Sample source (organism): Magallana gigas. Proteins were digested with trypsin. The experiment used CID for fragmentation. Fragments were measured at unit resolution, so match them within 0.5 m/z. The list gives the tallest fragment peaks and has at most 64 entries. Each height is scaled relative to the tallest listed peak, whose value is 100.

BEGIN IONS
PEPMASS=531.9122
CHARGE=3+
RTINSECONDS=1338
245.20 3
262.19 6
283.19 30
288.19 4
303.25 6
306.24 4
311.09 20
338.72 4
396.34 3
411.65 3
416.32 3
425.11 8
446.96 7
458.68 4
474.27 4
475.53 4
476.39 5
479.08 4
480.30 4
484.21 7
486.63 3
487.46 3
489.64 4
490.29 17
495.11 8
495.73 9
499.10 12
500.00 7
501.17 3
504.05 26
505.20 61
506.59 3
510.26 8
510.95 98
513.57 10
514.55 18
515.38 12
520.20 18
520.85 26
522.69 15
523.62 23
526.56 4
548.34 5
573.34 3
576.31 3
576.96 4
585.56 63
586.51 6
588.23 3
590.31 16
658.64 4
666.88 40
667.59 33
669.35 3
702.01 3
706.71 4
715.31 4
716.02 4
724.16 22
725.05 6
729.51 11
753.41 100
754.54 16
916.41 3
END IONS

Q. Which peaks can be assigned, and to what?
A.
548.34	y_5
338.72	y_6^2
396.34	y_7^2
446.96	y_8^2
504.05	y_9^2
585.56	y_10^2
666.88	y_11^2
262.19	b_2
425.11	b_3
588.23	b_4
523.62	b_8^2
724.16	y_12^2 or b_12^2

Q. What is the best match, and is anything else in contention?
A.
1. M(ox)NYYNTDKSNLSK | 0.99

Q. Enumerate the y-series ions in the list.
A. y5, y6, y7, y8, y9, y10 and y11.

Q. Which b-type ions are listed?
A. b2, b3, b4 and b8.